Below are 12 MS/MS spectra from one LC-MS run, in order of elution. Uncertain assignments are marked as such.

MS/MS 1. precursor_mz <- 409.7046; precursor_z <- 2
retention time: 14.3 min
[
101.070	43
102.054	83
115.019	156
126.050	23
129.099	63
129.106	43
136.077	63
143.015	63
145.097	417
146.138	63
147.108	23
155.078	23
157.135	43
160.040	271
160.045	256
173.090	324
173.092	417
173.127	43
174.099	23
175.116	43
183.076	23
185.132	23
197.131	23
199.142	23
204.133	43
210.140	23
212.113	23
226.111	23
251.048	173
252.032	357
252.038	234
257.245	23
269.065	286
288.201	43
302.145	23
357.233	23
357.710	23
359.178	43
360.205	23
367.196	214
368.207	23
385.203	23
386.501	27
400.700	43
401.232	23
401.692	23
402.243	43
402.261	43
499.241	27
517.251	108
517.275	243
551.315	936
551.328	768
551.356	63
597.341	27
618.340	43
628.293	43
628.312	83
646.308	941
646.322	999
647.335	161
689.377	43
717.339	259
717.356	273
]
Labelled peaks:
ion	m/z
imm. E	102.054
a2	145.097
b2-H2O	155.078
b2	173.092
b2 isotope	174.099
y1	175.116
y2	288.201
b3	302.145
y6²⁺	359.178
parent-H2O²⁺	400.700
y3	402.243
y4	517.275
y5-H2O	628.312
y5	646.322
y5 isotope	647.335
y6	717.356
Possible sequences: {"TAEDNLR": "99%"}

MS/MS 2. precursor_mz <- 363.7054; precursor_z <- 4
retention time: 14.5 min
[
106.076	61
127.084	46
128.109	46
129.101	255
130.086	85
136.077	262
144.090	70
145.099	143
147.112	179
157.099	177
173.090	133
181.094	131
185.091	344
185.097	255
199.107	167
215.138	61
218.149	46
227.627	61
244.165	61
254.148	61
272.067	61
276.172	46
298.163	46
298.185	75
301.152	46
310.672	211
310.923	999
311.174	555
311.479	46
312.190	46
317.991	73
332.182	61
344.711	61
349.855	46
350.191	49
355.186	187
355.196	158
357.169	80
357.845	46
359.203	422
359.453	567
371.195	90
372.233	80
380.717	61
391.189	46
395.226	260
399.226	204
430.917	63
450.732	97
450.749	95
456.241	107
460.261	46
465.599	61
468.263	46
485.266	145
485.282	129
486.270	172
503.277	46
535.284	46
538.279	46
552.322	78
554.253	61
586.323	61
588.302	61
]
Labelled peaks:
ion	m/z
y1-H2O	129.101
y1-NH3	130.086
imm. Y	136.077
y1	147.112
internal GKD	301.152
b6²⁺	332.182
y6²⁺	344.711
b4-NH3	355.196
parent-H2O⁴⁺	359.203
parent-NH3⁴⁺	359.453
b4	372.233
y7²⁺	395.226
y8-NH3²⁺	450.749
y12³⁺	465.599
y4-H2O	485.266
internal KDQI	485.282
y4-NH3	486.270
y4	503.277
b5	535.284
b11-NH3²⁺	588.302
Possible sequences: {"GSKVYQTGKDQIK": "65%", "other": "35%"}

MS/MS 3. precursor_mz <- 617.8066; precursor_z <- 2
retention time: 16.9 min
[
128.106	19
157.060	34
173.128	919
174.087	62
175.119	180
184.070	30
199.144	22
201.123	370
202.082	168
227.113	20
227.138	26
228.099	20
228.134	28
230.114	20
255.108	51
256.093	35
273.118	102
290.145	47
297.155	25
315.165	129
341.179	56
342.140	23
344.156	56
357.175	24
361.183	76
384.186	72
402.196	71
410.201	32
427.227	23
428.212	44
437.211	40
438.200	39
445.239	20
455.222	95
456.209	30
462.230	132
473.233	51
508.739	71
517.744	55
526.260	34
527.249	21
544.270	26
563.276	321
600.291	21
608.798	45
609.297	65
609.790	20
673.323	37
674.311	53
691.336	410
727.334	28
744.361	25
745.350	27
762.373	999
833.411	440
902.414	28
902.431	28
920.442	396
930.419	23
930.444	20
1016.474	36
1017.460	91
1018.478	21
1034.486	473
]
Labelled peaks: no ion series assigned
Possible sequences: no reliable match

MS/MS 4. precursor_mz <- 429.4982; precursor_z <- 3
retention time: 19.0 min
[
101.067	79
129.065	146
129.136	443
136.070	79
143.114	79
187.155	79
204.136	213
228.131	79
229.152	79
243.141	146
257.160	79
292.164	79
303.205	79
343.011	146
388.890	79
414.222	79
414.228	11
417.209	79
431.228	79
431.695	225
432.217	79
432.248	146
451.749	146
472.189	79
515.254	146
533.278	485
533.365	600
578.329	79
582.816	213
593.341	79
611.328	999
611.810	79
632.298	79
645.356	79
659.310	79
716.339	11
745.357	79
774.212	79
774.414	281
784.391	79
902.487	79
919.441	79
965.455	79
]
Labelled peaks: no ion series assigned
Possible sequences: no reliable match

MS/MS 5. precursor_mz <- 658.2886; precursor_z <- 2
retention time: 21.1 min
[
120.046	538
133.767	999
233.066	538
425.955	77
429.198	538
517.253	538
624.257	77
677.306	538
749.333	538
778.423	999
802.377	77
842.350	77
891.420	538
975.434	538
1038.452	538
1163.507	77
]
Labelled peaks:
ion	m/z
y5	517.253
y6	677.306
y8	891.420
y9	1038.452
Possible sequences: {"YNM[Oxidation]LTC[Carbamidomethyl]PDASK": "90%"}

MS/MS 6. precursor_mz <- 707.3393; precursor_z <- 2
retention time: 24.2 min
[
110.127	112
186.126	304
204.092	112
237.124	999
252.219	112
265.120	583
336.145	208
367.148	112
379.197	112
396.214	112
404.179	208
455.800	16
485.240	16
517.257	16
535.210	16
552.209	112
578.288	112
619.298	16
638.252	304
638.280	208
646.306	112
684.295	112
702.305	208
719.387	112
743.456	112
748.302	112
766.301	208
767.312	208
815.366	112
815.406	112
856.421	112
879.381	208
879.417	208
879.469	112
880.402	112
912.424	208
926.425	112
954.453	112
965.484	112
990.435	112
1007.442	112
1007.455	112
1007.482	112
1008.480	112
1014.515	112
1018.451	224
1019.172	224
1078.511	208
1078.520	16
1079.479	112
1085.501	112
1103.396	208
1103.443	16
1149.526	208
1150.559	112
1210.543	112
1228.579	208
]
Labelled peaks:
ion	m/z
a2	237.124
b2	265.120
b3	336.145
y3	404.179
b5-H2O	517.257
y5	638.252
y6-H2O	748.302
y6	766.301
y6 isotope	767.312
y7-CH4SO	815.406
y7	879.417
y8-NH3	990.435
y8	1007.455
y9	1078.511
y10	1149.526
Possible sequences: {"TYAAQLQSM[Oxidation]C[Carbamidomethyl]PK": "85%", "other": "15%"}

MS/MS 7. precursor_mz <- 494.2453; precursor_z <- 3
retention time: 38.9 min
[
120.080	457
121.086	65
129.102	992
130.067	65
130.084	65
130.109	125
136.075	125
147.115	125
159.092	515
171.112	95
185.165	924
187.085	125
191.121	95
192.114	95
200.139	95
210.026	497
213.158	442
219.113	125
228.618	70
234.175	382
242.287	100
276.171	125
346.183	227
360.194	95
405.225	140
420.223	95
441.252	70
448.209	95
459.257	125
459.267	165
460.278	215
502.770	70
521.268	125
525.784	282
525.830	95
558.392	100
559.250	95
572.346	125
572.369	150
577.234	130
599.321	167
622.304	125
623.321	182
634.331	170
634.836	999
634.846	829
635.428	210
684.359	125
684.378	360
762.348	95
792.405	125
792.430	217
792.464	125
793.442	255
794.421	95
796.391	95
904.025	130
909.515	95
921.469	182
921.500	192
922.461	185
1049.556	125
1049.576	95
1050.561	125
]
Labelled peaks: no ion series assigned
Possible sequences: no confident match

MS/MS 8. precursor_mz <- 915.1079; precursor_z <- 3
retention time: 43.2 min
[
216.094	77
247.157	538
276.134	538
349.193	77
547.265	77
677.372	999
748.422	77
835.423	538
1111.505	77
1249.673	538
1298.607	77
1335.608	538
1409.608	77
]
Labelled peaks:
ion	m/z
internal QS	216.094
internal FQ	276.134
y3	349.193
y7	677.372
y8	748.422
y9	835.423
y21²⁺	1111.505
b12	1409.608
Possible sequences: {"VFFQSTSPTHYNPSEWSAGAVTTTK": "60%", "other": "40%"}

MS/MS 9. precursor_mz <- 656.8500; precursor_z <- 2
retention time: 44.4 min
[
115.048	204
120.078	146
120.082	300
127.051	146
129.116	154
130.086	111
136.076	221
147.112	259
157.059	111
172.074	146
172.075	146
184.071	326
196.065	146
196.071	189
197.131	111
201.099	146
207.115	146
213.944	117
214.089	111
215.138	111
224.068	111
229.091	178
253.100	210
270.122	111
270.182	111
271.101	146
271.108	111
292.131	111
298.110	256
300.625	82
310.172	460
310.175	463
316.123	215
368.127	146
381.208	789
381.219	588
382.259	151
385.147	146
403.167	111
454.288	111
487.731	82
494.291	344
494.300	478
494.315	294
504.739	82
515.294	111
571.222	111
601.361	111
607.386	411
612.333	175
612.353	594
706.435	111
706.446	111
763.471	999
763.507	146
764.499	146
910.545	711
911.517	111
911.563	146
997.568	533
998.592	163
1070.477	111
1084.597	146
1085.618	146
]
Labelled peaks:
ion	m/z
b2	115.048
imm. F	120.082
y1-NH3	130.086
imm. Y	136.076
y1	147.112
b3	172.074
a4	201.099
b4	229.091
internal GVI	270.182
internal SFG	292.131
b5-H2O	298.110
y2	310.175
b5	316.123
y3	381.208
b6-H2O	385.147
b6	403.167
y4	494.300
y5	607.386
y6	706.446
y7	763.471
y8	910.545
y8 isotope	911.563
y9	997.568
y10	1084.597
y10 isotope	1085.618
Possible sequences: {"GGGGSSFGVILAYK": "99%"}

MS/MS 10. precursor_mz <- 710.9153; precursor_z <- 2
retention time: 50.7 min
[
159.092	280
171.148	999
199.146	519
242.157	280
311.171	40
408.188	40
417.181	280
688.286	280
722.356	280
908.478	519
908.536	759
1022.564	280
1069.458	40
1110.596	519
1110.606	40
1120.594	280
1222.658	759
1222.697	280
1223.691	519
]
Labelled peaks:
ion	m/z
a2	171.148
b2	199.146
internal PYF	408.188
y7	908.536
y8	1022.564
y10	1222.697
Possible sequences: {"VVLSNPYFILQK": "90%"}

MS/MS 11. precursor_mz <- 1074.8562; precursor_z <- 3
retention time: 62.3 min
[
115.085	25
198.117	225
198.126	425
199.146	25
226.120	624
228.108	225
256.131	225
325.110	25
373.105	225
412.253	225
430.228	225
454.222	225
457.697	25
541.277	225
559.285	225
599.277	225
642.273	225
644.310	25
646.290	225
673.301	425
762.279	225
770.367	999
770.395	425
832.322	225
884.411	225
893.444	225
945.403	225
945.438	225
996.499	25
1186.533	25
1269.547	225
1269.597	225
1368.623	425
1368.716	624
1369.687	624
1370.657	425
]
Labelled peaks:
ion	m/z
y4	430.228
internal LPDQ	454.222
internal PC[Carbamidomethyl]DLL	599.277
y6	673.301
y7	770.367
b7	832.322
b8	945.403
y9	996.499
b11	1186.533
b12-H2O	1269.597
y12	1368.623
Possible sequences: {"APWTC[Carbamidomethyl]TDIAGITSGVVPQPC[Carbamidomethyl]DLLPDQGPEK": "90%"}

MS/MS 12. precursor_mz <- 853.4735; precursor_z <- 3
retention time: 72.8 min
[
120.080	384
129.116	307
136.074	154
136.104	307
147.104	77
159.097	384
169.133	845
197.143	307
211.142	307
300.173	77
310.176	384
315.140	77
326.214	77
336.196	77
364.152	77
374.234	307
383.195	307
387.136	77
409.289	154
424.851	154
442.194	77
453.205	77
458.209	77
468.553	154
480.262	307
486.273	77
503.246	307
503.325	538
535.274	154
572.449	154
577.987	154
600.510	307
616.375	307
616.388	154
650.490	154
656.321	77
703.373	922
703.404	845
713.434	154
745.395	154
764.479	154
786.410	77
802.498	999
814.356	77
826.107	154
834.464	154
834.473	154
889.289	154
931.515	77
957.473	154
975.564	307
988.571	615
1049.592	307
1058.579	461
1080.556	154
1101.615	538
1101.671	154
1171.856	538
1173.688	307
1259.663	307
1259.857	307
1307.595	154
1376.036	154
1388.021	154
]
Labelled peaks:
ion	m/z
a2	169.133
y5-NH3²⁺	300.173
y3	374.234
b9²⁺	480.262
y4-NH3	486.273
y5	616.375
y6	703.404
y7	802.498
y8	988.571
b10	1058.579
y9	1101.615
y11	1259.663
Possible sequences: {"VPPDPKPIDVIQSALWVSLENLK": "90%"}

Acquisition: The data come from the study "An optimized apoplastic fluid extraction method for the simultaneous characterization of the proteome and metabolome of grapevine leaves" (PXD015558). The sample analysed here came from Vitis vinifera. The study optimises a vacuum-infiltration-centrifugation method to extract apoplastic fluid from grapevine leaves for simultaneous proteome and metabolome profiling. Two cultivars, Trincadeira and Regent, were sampled from clonal plants. Proteins were fractionated by 1D gel and digested in-gel. Recorded for this sample: material: leaf apoplastic fluid; extract: apoplastic proteins, methanol/ammonium acetate precipitated, in-gel trypsin digest. Protease used: trypsin. The instrument used was TripleTOF 6600.